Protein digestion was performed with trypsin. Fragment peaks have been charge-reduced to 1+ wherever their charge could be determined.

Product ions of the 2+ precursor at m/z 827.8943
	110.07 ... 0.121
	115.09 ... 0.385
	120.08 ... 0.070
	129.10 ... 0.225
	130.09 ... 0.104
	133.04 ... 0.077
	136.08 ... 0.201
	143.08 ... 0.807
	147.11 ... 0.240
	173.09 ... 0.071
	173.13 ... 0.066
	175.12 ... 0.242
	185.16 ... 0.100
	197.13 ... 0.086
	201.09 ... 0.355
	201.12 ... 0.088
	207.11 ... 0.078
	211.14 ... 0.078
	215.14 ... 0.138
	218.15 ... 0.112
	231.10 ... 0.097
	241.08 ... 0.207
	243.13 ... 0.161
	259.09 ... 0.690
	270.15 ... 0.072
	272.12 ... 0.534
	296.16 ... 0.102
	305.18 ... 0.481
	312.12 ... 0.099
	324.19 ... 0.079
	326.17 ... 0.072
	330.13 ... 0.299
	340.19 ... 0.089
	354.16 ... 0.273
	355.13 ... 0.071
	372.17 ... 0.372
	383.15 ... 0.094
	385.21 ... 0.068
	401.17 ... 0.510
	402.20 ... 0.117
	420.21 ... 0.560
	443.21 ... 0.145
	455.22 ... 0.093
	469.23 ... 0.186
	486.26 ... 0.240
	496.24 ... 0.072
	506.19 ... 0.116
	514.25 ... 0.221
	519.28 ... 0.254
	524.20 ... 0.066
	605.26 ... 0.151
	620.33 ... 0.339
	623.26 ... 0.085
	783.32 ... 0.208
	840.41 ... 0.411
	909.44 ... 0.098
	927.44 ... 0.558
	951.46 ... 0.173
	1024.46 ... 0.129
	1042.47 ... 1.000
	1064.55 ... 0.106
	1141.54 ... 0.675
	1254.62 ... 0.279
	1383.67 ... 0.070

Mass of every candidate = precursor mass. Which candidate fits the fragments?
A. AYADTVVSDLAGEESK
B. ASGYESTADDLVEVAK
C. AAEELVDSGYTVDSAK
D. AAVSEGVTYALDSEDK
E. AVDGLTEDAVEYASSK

C fits best. Ion matches (b and y): 1 for A, 2 for B, 16 for C, 2 for D and 1 for E.

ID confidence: 99%
Ion assignments: 115.09 -> a2 | 129.10 -> y1-H2O | 130.09 -> y1-NH3 | 136.08 -> imm Y | 143.08 -> b2 | 147.11 -> y1 | 173.09 -> int AE-CO | 201.09 -> int AE | 201.12 -> y2-NH3 | 215.14 -> int EL-CO | 218.15 -> y2 | 231.10 -> int EE-CO | 241.08 -> int EE-H2O | 243.13 -> int EL | 259.09 -> int EE | 272.12 -> b3 | 305.18 -> y3 | 312.12 -> int AEE-H2O | 330.13 -> int AEE | 354.16 -> int EEL-H2O | 372.17 -> int EEL | 383.15 -> b4-H2O | 401.17 -> b4 | 402.20 -> y4-H2O | 420.21 -> y4 | 443.21 -> int AEEL | 455.22 -> y9-H2O^2+ | 486.26 -> a5 | 496.24 -> b5-H2O | 514.25 -> b5 | 519.28 -> y5 | 620.33 -> y6 | 840.41 -> y8 | 927.44 -> y9 | 1024.46 -> y10-H2O | 1042.47 -> y10 | 1141.54 -> y11 | 1254.62 -> y12 | 1383.67 -> y13